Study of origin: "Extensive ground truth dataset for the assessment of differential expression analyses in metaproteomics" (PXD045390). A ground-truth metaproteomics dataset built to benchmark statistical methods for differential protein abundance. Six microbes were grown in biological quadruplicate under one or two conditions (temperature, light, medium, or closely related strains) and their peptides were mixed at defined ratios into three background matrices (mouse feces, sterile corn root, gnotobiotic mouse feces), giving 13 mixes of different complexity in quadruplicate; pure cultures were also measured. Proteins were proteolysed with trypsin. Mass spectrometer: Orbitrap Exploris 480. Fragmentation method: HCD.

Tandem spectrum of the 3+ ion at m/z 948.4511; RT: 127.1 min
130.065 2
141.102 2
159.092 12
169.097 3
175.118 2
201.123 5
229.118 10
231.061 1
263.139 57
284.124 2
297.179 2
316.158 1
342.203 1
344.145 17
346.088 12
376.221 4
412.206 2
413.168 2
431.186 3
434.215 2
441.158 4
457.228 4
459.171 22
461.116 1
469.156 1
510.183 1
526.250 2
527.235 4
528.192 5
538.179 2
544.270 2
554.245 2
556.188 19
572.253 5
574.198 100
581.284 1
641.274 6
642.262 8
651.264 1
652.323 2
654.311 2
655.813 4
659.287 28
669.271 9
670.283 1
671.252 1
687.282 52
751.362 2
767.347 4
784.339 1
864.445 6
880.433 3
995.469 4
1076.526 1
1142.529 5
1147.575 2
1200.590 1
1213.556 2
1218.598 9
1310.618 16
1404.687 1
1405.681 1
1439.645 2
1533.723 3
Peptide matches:
1. LPADQEPLPDAAWEPAFDLDAFC(cam)VR: 98%
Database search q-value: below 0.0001
Neutral mass: 2842.331 Da
Peak annotations: y1 (175.118), y3 (434.215), y4 (581.284), y5 (652.323), y6 (767.347), y7 (880.433), y8 (995.469), y9 (1142.529), y10 (1213.556), y11 (1310.618), y11++ (655.813), b6 (654.311), b7 (751.362), b8 (864.445), b10 (1076.526), b12 (1218.598), b13 (1404.687), b14 (1533.723), b12-H2O (1200.590), imm W (159.092), b13 M+1 (1405.681)